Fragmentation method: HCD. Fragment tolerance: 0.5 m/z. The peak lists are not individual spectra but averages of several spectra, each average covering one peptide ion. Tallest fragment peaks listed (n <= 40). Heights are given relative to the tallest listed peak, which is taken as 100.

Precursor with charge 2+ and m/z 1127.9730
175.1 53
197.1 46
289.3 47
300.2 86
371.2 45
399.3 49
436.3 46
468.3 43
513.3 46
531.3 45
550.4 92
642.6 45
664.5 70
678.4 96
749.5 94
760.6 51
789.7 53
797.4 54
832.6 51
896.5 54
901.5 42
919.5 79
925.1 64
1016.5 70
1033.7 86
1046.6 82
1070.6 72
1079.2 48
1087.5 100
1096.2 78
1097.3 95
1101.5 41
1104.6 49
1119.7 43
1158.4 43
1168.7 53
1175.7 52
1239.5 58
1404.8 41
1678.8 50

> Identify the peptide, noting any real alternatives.
VPMANGGC(cam)NDAANSM(ox)AQNFNR [0.99]

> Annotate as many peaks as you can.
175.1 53 y1
197.1 46 b2
289.3 47 y2
300.2 86 a3
371.2 45 none
399.3 49 b4
436.3 46 y3
468.3 43 none
513.3 46 b5
531.3 45 none
550.4 92 y4
642.6 45 none
664.5 70 none
678.4 96 y5
749.5 94 y6
760.6 51 none
789.7 53 none
797.4 54 none
832.6 51 none
896.5 54 y7
901.5 42 b9
919.5 79 none
925.1 64 none
1016.5 70 b10
1033.7 86 none
1046.6 82 none
1070.6 72 none
1079.2 48 none
1087.5 100 b11
1096.2 78 none
1097.3 95 none
1101.5 41 none
1104.6 49 none
1119.7 43 none
1158.4 43 b12
1168.7 53 y10
1175.7 52 none
1239.5 58 y11
1404.8 41 none
1678.8 50 none

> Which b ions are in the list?
b2, b4, b5, b9, b10, b11 and b12.

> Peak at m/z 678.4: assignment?
At m/z 678.4 the ion is y5, which denotes the last 5 residues (QNFNR), charge 1+.

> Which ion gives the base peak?
At m/z 1087.5 the ion is b11, which denotes the first 11 residues (VPMANGGCNDA), charge 1+.

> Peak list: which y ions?
y1, y2, y3, y4, y5, y6, y7, y10 and y11.